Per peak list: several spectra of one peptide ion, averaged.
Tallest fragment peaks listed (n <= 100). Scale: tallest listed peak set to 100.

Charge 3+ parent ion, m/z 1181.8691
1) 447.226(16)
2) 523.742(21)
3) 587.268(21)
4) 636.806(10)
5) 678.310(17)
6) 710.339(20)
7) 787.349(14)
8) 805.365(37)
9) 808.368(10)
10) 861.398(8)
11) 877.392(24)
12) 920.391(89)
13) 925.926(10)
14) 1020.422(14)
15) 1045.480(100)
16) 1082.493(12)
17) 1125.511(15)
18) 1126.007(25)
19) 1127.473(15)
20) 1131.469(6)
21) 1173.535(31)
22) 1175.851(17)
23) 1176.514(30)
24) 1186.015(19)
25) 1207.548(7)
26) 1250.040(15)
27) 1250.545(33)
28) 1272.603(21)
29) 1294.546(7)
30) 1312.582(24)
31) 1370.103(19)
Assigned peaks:
447.226  y4
877.392  y8
1045.480  y10
1173.535  y11
587.268  y11 2+
1272.603  y12
636.806  y12 2+
710.339  y13 2+
861.398  y16 2+
1125.511  y21 2+
1312.582  y24 2+
1370.103  y25 2+
805.365  b8
920.391  b9
1294.546  b12
787.349  b8-H2O
1175.851  prec-H2O 3+
1126.007  y21 2+ 13C
Rank 1: SGLMSDTLDPNYSNQAQQSSFVQPAAETESNAR
Reliability: very likely, 90%
Modified residues: none; Monoisotopic mass: 3542.5856 Da; Matched intensity: 71%; Order taken from the database: S1-L8, P10-Y12, S13-Q17, Q18-S20, P24-A25, A26-E29, S30-R33

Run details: Source species: Zea mays. The method of fragmentation was CID.